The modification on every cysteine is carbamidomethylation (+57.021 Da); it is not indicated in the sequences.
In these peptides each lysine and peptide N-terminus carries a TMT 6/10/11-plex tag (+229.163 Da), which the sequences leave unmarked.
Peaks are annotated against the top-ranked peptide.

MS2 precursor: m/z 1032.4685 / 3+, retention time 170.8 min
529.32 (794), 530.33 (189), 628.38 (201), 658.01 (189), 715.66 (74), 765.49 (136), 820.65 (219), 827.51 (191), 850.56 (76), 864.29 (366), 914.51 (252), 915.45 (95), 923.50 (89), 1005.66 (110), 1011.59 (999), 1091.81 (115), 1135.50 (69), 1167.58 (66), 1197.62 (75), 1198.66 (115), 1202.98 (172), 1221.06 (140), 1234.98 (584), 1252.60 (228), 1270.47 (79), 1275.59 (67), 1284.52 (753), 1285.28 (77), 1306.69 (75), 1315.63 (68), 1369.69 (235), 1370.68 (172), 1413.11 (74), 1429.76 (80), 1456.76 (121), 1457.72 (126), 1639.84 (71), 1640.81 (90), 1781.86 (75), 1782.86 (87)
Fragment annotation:
529.32 → y4
628.38 → y5 +V
765.49 → y6 +H
923.50 → y8 +SA
1167.58 → y10 +ED
658.01 → y11++ +F
1429.76 → y12 +D
715.66 → y12++
1639.84 → y14 +PI
820.65 → y14++
864.29 → y15++ +S
1091.81 → y19++
1135.50 → y20++ +S
827.51 → b5
914.51 → b6 +S
1011.59 → b7 +P
1197.62 → b8 +W
1369.69 → b10 +GD
1456.76 → b11 +S
1781.86 → b14 +PID
1234.98 → b20++
1284.52 → b21++ +V
1413.11 → b23++ +PC
530.33 → y4 iso1
915.45 → b6 iso1
1370.68 → b10 iso1
1457.72 → b11 iso1
1640.81 → y14 iso1
1782.86 → b14 iso1
Call: MM(ox)YGVSPWGDSPIDFEDSAHVPCPR
Match probability: 70%
Next best: M(ox)MYGVSPWGDSPIDFEDSAHVPCPR - 30%
The fragments leave the site open.
Observed mass: 3094.384 Da

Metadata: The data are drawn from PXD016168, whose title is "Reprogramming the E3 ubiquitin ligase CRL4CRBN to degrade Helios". The sample was prepared from Homo sapiens. Experimental condition: run type: fraction series; strain: Jurkat; material: cells; health: T-cell acute lymphoblastic leukemia cell line; time: 4 hours; tmt channels: vehicle (DMSO) x3, ALV1 1 µM, ALV2 1 µM; fraction: 12. Digestion was done with trypsin. Instrument: Orbitrap Fusion Lumos; fragmentation: CID. Expect fragment mass errors of up to 0.5 m/z.